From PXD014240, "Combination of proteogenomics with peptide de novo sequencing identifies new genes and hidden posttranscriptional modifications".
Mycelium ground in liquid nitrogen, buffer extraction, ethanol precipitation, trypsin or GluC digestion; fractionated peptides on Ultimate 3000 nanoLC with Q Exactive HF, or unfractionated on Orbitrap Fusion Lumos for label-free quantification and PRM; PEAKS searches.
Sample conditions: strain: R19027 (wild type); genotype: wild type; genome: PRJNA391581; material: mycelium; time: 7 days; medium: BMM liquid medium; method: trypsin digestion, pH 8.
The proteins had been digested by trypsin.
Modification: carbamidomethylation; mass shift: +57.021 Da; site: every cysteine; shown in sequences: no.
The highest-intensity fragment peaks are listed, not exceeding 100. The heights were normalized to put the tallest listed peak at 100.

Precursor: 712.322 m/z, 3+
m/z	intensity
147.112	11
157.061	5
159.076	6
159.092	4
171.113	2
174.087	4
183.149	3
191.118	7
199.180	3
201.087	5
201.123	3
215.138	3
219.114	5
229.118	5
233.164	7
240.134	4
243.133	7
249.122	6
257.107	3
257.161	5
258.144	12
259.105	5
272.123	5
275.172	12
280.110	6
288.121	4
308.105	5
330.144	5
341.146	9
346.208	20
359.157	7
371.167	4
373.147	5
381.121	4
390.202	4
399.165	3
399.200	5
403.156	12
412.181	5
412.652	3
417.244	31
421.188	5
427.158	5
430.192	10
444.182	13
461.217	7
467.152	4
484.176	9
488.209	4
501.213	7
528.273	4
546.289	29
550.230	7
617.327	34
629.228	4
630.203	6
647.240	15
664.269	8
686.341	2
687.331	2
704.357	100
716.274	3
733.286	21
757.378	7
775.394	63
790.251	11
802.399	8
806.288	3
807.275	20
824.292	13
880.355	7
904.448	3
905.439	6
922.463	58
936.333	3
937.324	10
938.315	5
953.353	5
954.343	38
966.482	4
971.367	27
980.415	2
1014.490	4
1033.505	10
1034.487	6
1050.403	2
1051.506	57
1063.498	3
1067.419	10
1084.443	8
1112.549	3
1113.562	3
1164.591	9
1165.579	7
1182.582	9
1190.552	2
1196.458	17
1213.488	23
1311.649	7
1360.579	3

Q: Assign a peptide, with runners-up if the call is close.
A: NSGNAGYCFIEFASAEAAQK
Estimated confidence: confident
Also possible: -

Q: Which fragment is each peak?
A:
147.112,y1
159.076,int. AS
174.087,a2
191.118,int. FA-CO
201.087,int. AE
215.138,int. IE-CO
219.114,int. FA
243.133,int. IE
257.161,y2-H2O
258.144,y2-NH3
259.105,b3
272.123,int. AEA
275.172,y2
280.110,int. CF-CO
288.121,int. SAE
308.105,int. CF
330.144,int. SGNA
346.208,y3
359.157,int. ASAE
373.147,b4
381.121,int. GYC
390.202,int. FIE
417.244,y4
421.188,int. CFI
427.158,b5-NH3
444.182,b5
484.176,b6-NH3
501.213,b6
528.273,y5-H2O
546.289,y5
550.230,int. CFIE
617.327,y6
647.240,b7-NH3
664.269,b7
686.341,y7-H2O
687.331,y7-NH3
704.357,y7
757.378,y8-H2O
775.394,y8
806.288,b8-H2O
807.275,b8-NH3
824.292,b8
904.448,y9-H2O
905.439,y9-NH3
922.463,y9
953.353,b9-H2O
954.343,b9-NH3
971.367,b9
1033.505,y10-H2O
1034.487,y10-NH3
1051.506,y10
1067.419,b10-NH3
1084.443,b10
1164.591,y11
1196.458,b11-NH3
1213.488,b11
1311.649,y12
1360.579,b12

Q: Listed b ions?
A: b3, b4, b5, b6, b7, b8, b9, b10, b11 and b12.